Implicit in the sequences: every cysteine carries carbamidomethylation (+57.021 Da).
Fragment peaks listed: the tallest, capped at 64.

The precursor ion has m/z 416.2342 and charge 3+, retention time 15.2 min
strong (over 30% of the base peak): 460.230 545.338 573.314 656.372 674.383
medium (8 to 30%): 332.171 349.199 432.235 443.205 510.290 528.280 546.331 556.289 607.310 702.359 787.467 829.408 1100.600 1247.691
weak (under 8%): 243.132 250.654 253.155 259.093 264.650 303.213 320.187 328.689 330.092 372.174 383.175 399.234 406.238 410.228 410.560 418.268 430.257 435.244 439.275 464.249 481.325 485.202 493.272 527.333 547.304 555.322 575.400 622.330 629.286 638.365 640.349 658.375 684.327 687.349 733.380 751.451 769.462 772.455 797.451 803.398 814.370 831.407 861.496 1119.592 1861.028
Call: [+27.9949]-RFQLEELRK (85%)
Modified residues: formylation on the N-terminus; Elemental formula: C55H91N17O16; Calculated monoisotopic mass: 1245.6830 Da; Mass error: -1.8 ppm; Matched intensity: 73%; Bonds covered: 6 of 8; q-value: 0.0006; Protein's organism: Mus musculus; Observed mass: 1245.681 Da; Order taken from the database: R1-F2, R8-K9
Peak identities:
ion	m/z
y2	303.213
y4	545.338
y5	674.383
y6	787.467
b2	332.171
b3	460.230
b4	573.314
b5	702.359
b6	831.407
y4-H2O	527.333
y5-H2O	656.372
y5-H2O^2+	328.689
y6-H2O	769.462
b3-NH3	443.205
b4-NH3	556.289
b6-NH3	814.370
a3	432.235
precursor-H2O^3+	410.228
precursor-NH3^3+	410.560
int. LE	243.132
int. EE	259.093
int. LEE	372.174
int. ELR	399.234
int. EELR	528.280

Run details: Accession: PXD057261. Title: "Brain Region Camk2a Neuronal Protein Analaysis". The sample is from Mus musculus. Sample details: extract: BONCAT-labelled protein enrichment (DBCO beads). Peptides were produced with trypsin as the protease. Instrument used: timsTOF Pro.